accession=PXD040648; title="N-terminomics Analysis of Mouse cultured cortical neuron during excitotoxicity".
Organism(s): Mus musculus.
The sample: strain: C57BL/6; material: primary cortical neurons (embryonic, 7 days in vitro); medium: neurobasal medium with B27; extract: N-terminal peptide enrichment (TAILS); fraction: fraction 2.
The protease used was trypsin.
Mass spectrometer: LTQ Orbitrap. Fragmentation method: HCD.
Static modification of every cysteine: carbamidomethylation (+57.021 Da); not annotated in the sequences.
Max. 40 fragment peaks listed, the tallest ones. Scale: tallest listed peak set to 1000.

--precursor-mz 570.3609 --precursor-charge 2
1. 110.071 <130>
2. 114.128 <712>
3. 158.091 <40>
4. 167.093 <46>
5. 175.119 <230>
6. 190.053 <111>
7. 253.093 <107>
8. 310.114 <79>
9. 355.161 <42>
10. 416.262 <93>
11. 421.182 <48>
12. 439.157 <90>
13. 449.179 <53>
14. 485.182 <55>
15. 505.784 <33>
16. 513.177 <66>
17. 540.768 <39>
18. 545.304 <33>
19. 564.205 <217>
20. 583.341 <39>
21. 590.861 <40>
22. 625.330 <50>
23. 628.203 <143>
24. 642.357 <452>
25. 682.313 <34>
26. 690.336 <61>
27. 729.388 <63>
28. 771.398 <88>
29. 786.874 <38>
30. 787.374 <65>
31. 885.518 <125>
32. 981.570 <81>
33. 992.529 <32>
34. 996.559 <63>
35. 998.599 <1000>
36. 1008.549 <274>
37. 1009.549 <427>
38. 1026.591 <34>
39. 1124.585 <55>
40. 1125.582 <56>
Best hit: [Dimethyl]-ILK[Dimethyl]SPEIQR
Probability: 0.90
Theoretical neutral mass: 1138.7074 Da; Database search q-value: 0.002; Measured neutral mass: 1138.707 Da; Residues whose order the peaks leave open: I7-Q8
Peak labels: 114.128 (a1) | 158.091 (y1-NH3) | 175.119 (y1) | 416.262 (y3) | 545.304 (y4) | 625.330 (y5-NH3) | 642.357 (y5) | 729.388 (y6) | 885.518 (y7) | 981.570 (y8-NH3) | 998.599 (y8)